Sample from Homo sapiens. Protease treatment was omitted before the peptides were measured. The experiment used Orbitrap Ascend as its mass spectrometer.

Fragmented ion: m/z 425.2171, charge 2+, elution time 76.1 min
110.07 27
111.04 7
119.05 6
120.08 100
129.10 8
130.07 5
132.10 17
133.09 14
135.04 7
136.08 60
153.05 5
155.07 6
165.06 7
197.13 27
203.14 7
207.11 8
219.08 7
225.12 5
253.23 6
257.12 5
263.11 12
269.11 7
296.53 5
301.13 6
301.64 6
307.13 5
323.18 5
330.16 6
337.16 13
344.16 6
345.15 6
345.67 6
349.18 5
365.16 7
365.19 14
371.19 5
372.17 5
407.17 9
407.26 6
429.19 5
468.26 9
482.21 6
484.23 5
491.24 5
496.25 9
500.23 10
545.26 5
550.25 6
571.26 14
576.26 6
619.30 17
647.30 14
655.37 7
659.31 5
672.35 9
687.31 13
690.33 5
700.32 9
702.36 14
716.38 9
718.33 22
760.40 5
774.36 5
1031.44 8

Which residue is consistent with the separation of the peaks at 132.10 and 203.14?
A difference of 71.04 is observed; it matches alanine (A), residue mass 71.04.

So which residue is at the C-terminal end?
Leucine or isoleucine (L/I)

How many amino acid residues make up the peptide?
Residues: 8.

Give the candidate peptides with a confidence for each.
{"FSFHGAAL": "99%"}

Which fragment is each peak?
Imm-H = 110.07; Imm-F = 120.08; y(1) = 132.10; y(2) = 203.14; a(2) = 207.11; int. HGAA = 337.16; int. SFH = 372.17; int. SFHG = 429.19; y(5) = 468.26; b(5) = 576.26; a(6) = 619.30; b(6) = 647.30; a(7) = 690.33; b(7)-H2O = 700.32; y(7) = 702.36; b(7) = 718.33

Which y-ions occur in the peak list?
y1, y2, y5 and y7.

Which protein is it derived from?
GDH/6PGL endoplasmic bifunctional protein (H6PD, O95479), residues 60 to 67.

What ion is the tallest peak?
The peak at m/z 120.08 is Imm-F: the immonium ion of phenylalanine.

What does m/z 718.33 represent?
At m/z 718.33: b(7), corresponding to the first 7 residues (FSFHGAA), charge 1+.